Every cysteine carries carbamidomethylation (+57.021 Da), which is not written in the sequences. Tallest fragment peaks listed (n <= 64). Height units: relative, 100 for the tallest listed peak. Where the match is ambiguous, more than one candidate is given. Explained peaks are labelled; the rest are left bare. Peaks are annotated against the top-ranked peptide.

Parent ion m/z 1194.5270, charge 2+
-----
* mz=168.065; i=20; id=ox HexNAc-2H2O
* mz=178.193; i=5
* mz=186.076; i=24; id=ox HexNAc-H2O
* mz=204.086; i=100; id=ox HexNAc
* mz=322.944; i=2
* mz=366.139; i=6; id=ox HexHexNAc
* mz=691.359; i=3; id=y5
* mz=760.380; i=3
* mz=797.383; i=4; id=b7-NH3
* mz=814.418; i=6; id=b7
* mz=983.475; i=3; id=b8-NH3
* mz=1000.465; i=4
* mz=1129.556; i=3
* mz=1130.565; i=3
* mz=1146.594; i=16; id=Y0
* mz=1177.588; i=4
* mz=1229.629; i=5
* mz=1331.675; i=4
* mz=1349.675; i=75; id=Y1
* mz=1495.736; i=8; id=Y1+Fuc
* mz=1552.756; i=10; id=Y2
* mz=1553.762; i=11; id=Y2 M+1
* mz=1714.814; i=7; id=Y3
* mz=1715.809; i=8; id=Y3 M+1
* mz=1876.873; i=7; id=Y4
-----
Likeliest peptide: VIN[Glycan:HexNAc3Hex3Fuc1]ETWAWK (90%)
PTMs: an N-glycan of composition HexNAc3Hex3Fuc1 on N3
Monoisotopic mass: 2387.0414 Da
Error: -0.8 ppm
Share of listed intensity explained: 90%
Backbone bonds with an ion: 2 of 8
Source protein: Hypoxia up-regulated protein 1 (HYOU1, Q9Y4L1)
Taxon: Homo sapiens
Stretches of unproven order: V1-E4, T5-A7, W8-K9

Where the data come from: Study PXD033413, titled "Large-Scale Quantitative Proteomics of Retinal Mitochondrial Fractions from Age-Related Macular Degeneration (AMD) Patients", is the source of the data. The sample was prepared from Homo sapiens. The sample: material: retinal pigment epithelium, organelle-enriched fraction; clinical group: no AMD (Minnesota Grading System stage 1). Digestion protease: trypsin. The instrument used was Orbitrap Fusion Lumos.